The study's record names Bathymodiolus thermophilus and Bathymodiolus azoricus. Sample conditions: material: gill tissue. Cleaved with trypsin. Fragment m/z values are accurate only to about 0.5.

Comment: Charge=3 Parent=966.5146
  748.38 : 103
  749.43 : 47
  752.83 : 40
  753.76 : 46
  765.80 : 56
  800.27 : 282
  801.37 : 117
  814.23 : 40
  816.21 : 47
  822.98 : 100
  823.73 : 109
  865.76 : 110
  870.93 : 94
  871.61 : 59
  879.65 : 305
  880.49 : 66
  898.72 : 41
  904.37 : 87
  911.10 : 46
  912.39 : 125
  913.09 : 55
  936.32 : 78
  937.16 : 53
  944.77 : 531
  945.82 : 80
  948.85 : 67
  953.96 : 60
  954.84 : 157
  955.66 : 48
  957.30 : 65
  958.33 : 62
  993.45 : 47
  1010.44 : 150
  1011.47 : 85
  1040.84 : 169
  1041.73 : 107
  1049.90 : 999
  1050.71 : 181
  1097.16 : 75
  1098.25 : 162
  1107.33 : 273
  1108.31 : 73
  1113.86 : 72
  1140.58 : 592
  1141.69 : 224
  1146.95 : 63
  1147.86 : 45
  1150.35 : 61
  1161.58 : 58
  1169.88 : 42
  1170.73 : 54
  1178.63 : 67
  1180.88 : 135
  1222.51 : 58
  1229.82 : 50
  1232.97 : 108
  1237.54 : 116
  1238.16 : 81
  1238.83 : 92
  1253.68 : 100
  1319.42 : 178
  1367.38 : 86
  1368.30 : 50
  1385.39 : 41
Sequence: YPYNFDPIPANTHNLPLNSGLLVLSK - very strong
Modified residues: none
Chemical formula: C135H205N33O38
Precursor mass error: +3.3 ppm
Explained intensity: 56%
Neutral mass: 2896.522 Da
Residues the ladder does not order: Y1-P2, F5-D6, P7-I8, P9-T12, P16-K26
Peak labels:
  748.38 : 103 ?
  749.43 : 47 ?
  752.83 : 40 y14++
  753.76 : 46 ?
  765.80 : 56 b13++
  800.27 : 282 b6
  801.37 : 117 b6 iso1
  814.23 : 40 ?
  816.21 : 47 ?
  822.98 : 100 b14++
  823.73 : 109 ?
  865.76 : 110 ?
  870.93 : 94 ?
  871.61 : 59 ?
  879.65 : 305 b15++
  880.49 : 66 ?
  898.72 : 41 ?
  904.37 : 87 ?
  911.10 : 46 ?
  912.39 : 125 y25+++ or y9-H2O
  913.09 : 55 ?
  936.32 : 78 ?
  937.16 : 53 ?
  944.77 : 531 y18++
  945.82 : 80 ?
  948.85 : 67 ?
  953.96 : 60 ?
  954.84 : 157 ?
  955.66 : 48 ?
  957.30 : 65 ?
  958.33 : 62 ?
  993.45 : 47 ?
  1010.44 : 150 b8
  1011.47 : 85 b8 iso1
  1040.84 : 169 ?
  1041.73 : 107 ?
  1049.90 : 999 y20++
  1050.71 : 181 ?
  1097.16 : 75 ?
  1098.25 : 162 ?
  1107.33 : 273 y21++ or b9
  1108.31 : 73 ?
  1113.86 : 72 ?
  1140.58 : 592 y11
  1141.69 : 224 y11 iso1
  1146.95 : 63 ?
  1147.86 : 45 ?
  1150.35 : 61 ?
  1161.58 : 58 ?
  1169.88 : 42 ?
  1170.73 : 54 ?
  1178.63 : 67 ?
  1180.88 : 135 y22++
  1222.51 : 58 ?
  1229.82 : 50 ?
  1232.97 : 108 ?
  1237.54 : 116 y23++
  1238.16 : 81 ?
  1238.83 : 92 ?
  1253.68 : 100 y12
  1319.42 : 178 y24++
  1367.38 : 86 ?
  1368.30 : 50 ?
  1385.39 : 41 ?